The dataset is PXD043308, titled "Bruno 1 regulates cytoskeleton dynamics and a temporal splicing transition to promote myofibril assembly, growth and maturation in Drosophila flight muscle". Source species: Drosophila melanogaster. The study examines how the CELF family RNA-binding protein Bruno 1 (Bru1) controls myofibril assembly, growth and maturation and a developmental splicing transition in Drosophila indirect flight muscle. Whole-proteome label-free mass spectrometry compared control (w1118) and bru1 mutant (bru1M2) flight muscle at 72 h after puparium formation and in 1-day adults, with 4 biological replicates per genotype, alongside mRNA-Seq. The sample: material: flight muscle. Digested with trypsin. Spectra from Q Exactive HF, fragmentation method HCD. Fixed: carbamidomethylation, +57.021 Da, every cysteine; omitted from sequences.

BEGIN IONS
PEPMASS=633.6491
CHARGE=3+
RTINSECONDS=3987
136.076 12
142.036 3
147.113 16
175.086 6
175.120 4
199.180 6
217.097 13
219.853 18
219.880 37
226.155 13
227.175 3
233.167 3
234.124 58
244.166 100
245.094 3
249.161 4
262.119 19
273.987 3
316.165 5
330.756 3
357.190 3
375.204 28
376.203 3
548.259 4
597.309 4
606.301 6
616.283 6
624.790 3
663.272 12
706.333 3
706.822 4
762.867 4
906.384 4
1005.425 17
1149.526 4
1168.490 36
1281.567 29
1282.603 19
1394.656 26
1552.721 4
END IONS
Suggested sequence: NFLIYVQDFREDDPK, probability 0.99
Modifications: none
Calculated monoisotopic mass: 1897.9210 Da
Error: +2.3 ppm
Bonds covered: 7 of 14
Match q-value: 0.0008
Taxon: Drosophila melanogaster
Measured neutral mass: 1897.925 Da
Fragment annotation:
136.076 imm Y
147.113 y_1
199.180 LI-CO internal
226.155 y_2-H2O
227.175 LI internal
234.124 a_2
244.166 y_2
245.094 b_2-NH3
262.119 b_2
357.190 b_3-H2O
375.204 b_3
616.283 y_10-NH3^2+
624.790 y_10^2+
706.333 y_11^2+
762.867 y_12^2+
1149.526 y_9